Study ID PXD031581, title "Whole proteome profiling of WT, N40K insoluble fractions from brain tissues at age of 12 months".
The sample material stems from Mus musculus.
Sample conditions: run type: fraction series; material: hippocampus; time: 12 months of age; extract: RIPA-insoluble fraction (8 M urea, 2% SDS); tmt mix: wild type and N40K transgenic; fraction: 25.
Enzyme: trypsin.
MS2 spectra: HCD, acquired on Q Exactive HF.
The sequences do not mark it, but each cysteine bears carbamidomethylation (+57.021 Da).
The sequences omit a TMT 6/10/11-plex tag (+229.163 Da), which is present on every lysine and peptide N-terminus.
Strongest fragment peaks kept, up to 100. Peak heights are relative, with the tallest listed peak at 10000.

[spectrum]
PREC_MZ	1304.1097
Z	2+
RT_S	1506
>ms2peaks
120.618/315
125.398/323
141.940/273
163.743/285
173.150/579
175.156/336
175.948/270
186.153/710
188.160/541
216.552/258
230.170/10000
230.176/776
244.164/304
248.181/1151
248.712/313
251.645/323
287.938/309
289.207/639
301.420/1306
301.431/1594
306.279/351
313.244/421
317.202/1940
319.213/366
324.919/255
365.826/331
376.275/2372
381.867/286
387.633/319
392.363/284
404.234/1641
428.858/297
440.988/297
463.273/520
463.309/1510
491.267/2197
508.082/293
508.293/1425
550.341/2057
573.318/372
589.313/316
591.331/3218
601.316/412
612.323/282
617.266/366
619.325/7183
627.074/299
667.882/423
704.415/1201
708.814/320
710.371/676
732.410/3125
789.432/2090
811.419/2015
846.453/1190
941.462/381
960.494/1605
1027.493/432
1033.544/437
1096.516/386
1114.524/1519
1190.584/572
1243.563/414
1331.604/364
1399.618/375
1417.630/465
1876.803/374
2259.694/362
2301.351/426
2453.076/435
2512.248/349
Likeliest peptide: SSSQLGGNTESSESSETCSSK (0.99)
Modified residues: only the fixed ones
Monoisotopic mass: 2606.2019 Da
Precursor error: +1.1 ppm
Share of listed intensity explained: 71%
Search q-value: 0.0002
From protein: CCR4-NOT transcription complex subunit 10 (Cnot10, Q8BH15)
Location: 487-507
Taxon: Mus musculus
Measured neutral mass: 2606.205 Da
Peak labels:
376.275,y1
463.309,y2
550.341,y3
710.371,y4
811.419,y5
1027.493,y7
1114.524,y8
1243.563,y9
1417.630,y11
317.202,b1
404.234,b2
491.267,b3
619.325,b4
732.410,b5
789.432,b6
846.453,b7
960.494,b8
1190.584,b10
1096.516,y8-H2O
1399.618,y11-H2O
601.316,b4-H2O
289.207,a1
463.273,a3
591.331,a4
704.415,a5
230.170,whole tag